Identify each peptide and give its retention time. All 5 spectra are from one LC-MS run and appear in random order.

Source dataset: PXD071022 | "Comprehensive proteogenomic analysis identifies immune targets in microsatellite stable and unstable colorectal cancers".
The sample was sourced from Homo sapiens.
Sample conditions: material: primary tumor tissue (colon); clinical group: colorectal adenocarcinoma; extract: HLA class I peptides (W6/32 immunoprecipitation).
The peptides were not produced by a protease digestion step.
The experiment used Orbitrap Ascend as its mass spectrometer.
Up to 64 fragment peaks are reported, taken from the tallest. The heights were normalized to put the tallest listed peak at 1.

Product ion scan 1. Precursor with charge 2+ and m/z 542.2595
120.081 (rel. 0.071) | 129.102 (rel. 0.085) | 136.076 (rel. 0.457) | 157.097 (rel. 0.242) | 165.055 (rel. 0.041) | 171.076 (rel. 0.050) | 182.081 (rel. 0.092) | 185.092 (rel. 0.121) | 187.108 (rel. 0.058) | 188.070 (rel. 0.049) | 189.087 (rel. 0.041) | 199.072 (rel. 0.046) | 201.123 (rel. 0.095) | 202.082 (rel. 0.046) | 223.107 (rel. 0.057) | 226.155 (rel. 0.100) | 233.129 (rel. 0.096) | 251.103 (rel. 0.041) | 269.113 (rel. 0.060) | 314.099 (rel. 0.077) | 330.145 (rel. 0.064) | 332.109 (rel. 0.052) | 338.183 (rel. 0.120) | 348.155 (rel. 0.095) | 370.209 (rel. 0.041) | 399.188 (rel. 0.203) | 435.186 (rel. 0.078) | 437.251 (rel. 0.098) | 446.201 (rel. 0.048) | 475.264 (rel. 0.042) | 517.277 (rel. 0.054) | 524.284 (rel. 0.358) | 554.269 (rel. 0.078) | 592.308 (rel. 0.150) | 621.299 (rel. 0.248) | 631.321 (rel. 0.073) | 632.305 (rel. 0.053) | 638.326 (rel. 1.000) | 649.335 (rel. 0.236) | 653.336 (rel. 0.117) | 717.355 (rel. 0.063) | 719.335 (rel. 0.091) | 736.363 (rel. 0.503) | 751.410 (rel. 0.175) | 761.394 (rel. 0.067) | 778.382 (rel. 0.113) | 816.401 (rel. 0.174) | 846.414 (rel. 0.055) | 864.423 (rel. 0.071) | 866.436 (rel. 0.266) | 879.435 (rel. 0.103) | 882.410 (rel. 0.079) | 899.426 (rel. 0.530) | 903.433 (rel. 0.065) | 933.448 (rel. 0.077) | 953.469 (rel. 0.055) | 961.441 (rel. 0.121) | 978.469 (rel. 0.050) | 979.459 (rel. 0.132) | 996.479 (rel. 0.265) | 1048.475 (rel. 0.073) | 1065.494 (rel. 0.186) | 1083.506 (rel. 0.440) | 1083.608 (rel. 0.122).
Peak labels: y5 (592.308); y6 +G (649.335); y7 +S (736.363); y8 +Y (899.426); y9 +P (996.479); b2 +SP (185.092); b3 +Y (348.155); b4 +S (435.186); b7 +GPK (717.355); b8 +F (864.423); b9 +N (978.469); y2-H2O (202.082); y6-H2O (631.321); y6-NH3 (632.305); y7-NH3 (719.335); y9-NH3 (979.459); b3-H2O (330.145); b8-H2O (846.414); b9-NH3 (961.441); a2 (157.097); parent (1083.506); int. YS-CO (223.107); int. PK (226.155); int. YS (251.103); int. SGPK (370.209); imm F (120.081); imm Y (136.076)
Candidates: {"SPYSGPKFNS": "99%"}
Probable second peptide in the scan: ESDINSVRY (2+, m/z 541.76): y1 (182.081); b3 (332.109); y2 (338.183); y3 (437.251); y4 (524.284); y5 (638.326); y6 (751.410); y7 (866.436); y8 (953.469)
RT: 44.2 min

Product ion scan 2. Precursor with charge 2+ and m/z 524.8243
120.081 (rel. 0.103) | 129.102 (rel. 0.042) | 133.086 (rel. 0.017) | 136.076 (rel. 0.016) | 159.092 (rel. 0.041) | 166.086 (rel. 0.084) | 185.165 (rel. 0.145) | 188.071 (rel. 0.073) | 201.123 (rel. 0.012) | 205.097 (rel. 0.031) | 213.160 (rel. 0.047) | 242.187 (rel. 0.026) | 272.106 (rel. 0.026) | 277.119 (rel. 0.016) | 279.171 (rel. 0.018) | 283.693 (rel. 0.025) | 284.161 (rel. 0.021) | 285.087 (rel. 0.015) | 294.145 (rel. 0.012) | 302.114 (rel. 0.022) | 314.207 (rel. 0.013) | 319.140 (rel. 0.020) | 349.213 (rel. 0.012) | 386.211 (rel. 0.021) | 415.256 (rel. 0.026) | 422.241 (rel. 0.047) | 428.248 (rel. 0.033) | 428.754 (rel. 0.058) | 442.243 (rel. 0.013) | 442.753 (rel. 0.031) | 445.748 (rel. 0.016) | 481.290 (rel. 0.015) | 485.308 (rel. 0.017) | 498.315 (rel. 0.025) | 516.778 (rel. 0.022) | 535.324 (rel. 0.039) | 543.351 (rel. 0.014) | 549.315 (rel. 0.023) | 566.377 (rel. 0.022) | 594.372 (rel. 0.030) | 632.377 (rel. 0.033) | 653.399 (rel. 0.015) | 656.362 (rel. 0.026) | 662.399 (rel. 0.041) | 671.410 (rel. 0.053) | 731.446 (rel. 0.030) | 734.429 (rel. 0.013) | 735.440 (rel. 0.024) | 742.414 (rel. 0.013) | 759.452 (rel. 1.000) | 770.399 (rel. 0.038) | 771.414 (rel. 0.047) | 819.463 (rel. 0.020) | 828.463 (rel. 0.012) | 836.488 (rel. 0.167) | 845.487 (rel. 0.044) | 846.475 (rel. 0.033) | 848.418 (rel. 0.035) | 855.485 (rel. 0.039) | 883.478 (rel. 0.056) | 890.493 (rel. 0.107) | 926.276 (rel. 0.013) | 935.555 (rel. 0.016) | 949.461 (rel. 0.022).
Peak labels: y1 +F (166.086); y2 +Q (294.145); y3 +K (422.241); y4 +L (535.324); y6 +SI (735.440); y7 +T (836.488); y8 +V (935.555); b2 +IV (213.160); b3 +T (314.207); y2-NH3 (277.119); y7-NH3 (819.463); a2 (185.165); int. TSIL (415.256); imm F (120.081)
Candidates: {"IVTSILKQF": "99%"}
Probable second peptide in the scan: GTMPLRNIF (2+, m/z 524.78): y2 (279.171); y4 (549.315); y5 (662.399); y6 (759.452); b7 (770.399); b8 (883.478); y7 (890.493)
RT: 90.1 min

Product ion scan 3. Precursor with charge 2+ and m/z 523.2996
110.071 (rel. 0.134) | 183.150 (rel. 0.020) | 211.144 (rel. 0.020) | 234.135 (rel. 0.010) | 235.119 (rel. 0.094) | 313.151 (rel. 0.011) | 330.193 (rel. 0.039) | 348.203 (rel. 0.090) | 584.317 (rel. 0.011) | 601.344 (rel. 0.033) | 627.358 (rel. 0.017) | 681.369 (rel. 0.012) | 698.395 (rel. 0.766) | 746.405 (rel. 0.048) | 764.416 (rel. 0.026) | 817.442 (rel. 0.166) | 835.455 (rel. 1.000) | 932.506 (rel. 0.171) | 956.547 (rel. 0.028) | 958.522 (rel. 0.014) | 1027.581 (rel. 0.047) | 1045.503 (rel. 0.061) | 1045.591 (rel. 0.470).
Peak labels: y5 (601.344); y6 +P (698.395); y7 +H (835.455); y8 +P (932.506); b2 +LP (211.144); b3 +H (348.203); b8 (956.547); y5-NH3 (584.317); y6-NH3 (681.369); b3-H2O (330.193); a2 (183.150); parent (1045.591); int. PH (235.119); imm H (110.071)
Candidates: {"LPHPNRIQA": "99%"}
RT: 35.2 min

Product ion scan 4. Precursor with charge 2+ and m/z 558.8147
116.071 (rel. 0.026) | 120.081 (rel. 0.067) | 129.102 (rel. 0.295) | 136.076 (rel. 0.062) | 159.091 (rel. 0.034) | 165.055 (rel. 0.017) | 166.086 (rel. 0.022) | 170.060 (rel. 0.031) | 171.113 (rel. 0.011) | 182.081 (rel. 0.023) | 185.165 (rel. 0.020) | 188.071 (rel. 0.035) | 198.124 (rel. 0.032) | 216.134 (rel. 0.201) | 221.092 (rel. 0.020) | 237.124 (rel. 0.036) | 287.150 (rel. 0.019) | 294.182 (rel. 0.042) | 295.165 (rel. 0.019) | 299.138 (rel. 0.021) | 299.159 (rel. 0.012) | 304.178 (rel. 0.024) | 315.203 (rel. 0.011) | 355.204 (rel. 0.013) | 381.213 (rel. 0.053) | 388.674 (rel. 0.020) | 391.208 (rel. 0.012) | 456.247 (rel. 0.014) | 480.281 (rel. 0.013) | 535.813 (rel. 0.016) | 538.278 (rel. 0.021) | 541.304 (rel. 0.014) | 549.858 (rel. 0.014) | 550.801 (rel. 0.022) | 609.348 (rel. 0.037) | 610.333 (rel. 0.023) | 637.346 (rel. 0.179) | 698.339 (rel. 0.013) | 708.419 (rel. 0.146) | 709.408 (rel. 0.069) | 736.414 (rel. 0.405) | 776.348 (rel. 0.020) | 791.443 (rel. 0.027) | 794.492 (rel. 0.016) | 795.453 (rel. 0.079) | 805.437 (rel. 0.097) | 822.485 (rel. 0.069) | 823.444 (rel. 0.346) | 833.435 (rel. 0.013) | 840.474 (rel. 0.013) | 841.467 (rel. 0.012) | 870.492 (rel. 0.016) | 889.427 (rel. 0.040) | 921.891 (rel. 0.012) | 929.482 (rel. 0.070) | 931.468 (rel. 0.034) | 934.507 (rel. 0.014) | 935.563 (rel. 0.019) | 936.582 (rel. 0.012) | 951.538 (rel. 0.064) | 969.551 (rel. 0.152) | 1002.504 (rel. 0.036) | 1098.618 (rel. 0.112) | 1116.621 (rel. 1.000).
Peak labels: y1 +F (166.086); y2 +K (294.182); y3 +S (381.213); y4 +V (480.281); y8 (969.551); b2 +FR (304.178); b3 +S (391.208); b4 +F (538.278); b5 +V (637.346); b6 +V (736.414); b7 +S (823.444); b8 +K (951.538); y6-NH3++ (355.204); b2-NH3 (287.150); b7-H2O (805.437); b8-NH3 (934.507); a5 (609.348); a6 (708.419); a7 (795.453); parent (1116.621); int. VSK (315.203); imm F (120.081)
Candidates: {"FRSFVVSKF": "99%"}
RT: 74.8 min

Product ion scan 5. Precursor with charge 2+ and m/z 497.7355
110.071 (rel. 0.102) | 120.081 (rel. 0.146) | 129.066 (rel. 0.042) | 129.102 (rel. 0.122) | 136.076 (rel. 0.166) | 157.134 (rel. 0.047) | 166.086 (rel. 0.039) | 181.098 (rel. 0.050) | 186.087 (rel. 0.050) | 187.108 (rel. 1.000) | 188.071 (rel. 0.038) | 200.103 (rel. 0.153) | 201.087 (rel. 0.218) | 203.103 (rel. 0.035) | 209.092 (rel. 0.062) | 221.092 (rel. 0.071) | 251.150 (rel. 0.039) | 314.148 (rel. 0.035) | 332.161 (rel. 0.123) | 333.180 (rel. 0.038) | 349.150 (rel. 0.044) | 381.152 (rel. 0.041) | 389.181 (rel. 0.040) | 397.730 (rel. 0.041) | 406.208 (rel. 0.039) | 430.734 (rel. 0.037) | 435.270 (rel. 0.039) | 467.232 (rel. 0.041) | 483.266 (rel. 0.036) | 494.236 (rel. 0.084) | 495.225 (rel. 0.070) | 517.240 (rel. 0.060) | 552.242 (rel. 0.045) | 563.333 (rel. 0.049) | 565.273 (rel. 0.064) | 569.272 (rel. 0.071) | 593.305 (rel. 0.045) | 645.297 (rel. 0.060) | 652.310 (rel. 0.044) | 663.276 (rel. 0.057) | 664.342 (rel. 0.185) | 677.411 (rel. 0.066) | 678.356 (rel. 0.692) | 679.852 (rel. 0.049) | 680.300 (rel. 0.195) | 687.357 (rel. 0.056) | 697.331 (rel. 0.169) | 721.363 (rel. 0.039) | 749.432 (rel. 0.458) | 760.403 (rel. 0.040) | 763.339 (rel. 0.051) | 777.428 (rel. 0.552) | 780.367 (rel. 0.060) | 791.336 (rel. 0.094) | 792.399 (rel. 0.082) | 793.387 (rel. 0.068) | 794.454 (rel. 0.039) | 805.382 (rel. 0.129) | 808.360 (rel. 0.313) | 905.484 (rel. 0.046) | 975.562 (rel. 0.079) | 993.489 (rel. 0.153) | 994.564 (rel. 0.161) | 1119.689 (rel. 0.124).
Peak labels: y2 +PA (187.108); b3 +YPA (332.161); b4 +Y (495.225); b5 +G (552.242); b6 +Q (680.300); b7 +Q (808.360); b3-H2O (314.148); b6-NH3 (663.276); b7-NH3 (791.336); a4 (467.232); a6 (652.310); a7 (780.367); int. YGQ (349.150); int. PAYG (389.181); int. PAYGQ (517.240); int. PAYGQQ (645.297); imm Y (136.076)
Candidates: {"YPAYGQQPA": "99%"}
RT: 40.8 min